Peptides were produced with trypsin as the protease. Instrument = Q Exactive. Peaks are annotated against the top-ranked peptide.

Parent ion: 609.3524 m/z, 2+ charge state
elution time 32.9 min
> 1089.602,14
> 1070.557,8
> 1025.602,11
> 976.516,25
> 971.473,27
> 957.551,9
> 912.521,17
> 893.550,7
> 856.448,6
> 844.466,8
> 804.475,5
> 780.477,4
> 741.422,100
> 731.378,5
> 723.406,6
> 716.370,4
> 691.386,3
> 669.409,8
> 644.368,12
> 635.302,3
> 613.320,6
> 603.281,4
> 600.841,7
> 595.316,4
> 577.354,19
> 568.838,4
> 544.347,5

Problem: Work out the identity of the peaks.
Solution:
| m/z | ion |
|---|---|
| 544.347 | y5 |
| 577.354 | precursor-64^2 |
| 600.841 | precursor-17^2 |
| 691.386 | y6 |
| 731.378 | b7 |
| 804.475 | y7 |
| 844.466 | b8 |
| 893.550 | b9-64 |
| 912.521 | y9-64 |
| 957.551 | b9 |
| 976.516 | y9 |
| 1025.602 | y10-64 |
| 1089.602 | y10 |

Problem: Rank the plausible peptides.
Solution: {"KLGDIM(+15.99)GLLNK": "secure, 99%"}

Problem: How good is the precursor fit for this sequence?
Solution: The m/z calculates to 609.3497, so the error is +4.4 ppm.

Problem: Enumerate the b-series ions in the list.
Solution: b7, b8 and b9.